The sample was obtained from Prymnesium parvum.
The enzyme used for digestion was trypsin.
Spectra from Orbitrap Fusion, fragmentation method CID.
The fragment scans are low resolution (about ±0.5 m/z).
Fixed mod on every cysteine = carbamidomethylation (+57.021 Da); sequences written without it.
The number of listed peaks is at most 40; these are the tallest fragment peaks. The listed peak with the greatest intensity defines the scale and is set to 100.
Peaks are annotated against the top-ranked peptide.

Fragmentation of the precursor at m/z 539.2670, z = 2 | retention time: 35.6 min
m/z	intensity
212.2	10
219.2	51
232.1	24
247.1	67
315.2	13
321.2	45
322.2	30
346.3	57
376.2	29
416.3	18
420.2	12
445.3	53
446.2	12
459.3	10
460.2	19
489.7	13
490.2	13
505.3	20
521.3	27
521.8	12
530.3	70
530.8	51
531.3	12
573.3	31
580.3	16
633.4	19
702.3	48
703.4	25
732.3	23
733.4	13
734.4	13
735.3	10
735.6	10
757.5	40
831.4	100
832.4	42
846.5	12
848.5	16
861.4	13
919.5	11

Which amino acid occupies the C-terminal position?
Arginine, written R.

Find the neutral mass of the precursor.
It comes to 1076.519 Da, via (m/z − 1.00728) × 2.

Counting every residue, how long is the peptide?
Residues: 9.

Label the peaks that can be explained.
232.1 (y(2)), 346.3 (y(3)), 445.3 (y(4)), 573.3 (y(5)), 702.3 (y(6)), 831.4 (y(7)), 416.3 (y(7)(2+)), 489.7 (y(8)(2+)), 247.1 (b(2)), 376.2 (b(3)), 505.3 (b(4)), 633.4 (b(5)), 732.3 (b(6)), 846.5 (b(7)), 219.2 (a(2)), 530.3 (parent-H2O(2+)), 446.2 (y(4) 13C), 703.4 (y(6) 13C), 733.4 (b(6) 13C), 832.4 (y(7) 13C)

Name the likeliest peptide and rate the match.
1) VFEEQVNGR, secure, 99%

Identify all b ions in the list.
b2, b3, b4, b5, b6 and b7.

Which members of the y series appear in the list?
y2, y3, y4, y5, y6, y7 and y8.

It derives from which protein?
Glycerol-3-phosphate dehydrogenase [NAD(+)] (AB1Y20_003030, A0AB34J9N5), residues 64 to 72.